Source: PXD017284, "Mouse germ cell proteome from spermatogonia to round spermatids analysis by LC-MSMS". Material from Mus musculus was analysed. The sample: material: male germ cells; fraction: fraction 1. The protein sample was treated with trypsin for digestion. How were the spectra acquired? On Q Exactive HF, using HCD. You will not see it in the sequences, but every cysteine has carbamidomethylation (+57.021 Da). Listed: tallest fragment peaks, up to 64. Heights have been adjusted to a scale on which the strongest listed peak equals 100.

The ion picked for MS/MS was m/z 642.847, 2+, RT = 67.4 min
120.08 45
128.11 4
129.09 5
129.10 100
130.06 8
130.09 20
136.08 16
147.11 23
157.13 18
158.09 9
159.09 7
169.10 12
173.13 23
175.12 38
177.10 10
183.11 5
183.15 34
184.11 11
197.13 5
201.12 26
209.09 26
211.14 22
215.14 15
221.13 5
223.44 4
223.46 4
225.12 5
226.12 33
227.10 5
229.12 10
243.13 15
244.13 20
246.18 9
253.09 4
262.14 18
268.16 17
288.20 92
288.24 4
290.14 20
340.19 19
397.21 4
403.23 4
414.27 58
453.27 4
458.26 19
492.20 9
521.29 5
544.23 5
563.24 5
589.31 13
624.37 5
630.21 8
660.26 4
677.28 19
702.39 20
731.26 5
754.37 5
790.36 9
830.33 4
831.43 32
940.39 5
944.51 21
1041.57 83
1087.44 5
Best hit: DKPLELWDIR
Estimated confidence: 99%
Matched intensity: 37% | Backbone bonds with an ion: 8 of 9 | Measured neutral mass: 1283.679 Da
Ion assignments:
175.12 → y1
288.20 → y2
403.23 → y3
589.31 → y4
702.39 → y5
831.43 → y6
944.51 → y7
1041.57 → y8
521.29 → y8 2+
244.13 → b2
158.09 → y1-NH3
226.12 → b2-H2O
227.10 → b2-NH3
340.19 → b6-NH3 2+
453.27 → int PLEL
544.23 → int ELWD
754.37 → int PLELWD
159.09 → imm. W